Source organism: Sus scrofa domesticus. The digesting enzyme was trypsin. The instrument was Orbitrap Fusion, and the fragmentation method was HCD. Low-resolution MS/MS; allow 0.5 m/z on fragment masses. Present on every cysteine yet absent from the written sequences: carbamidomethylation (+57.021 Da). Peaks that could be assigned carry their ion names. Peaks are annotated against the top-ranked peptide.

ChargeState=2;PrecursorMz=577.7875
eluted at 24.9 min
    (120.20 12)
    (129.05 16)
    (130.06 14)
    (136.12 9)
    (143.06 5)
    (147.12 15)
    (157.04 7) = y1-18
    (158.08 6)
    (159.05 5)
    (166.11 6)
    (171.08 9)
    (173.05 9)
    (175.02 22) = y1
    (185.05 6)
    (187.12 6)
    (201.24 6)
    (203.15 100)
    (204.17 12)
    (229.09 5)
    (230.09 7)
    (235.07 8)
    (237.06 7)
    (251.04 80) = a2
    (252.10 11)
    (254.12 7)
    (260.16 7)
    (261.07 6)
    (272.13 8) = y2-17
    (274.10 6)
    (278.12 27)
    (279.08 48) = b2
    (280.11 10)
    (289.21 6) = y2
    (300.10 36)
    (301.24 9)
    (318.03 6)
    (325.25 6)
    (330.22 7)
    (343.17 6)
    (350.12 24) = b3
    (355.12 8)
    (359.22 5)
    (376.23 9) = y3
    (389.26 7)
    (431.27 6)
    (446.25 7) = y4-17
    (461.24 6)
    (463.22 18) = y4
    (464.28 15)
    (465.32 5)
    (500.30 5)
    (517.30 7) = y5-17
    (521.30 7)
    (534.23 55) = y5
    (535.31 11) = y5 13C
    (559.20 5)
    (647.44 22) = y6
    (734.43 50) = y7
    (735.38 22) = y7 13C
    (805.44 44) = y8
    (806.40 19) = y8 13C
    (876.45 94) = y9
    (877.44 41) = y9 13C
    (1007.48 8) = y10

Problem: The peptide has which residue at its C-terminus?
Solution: Arginine, written R.

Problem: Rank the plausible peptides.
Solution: FMAASIASSNR, 99%

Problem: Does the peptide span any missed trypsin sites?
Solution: No, none.

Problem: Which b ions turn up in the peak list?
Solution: b2 and b3.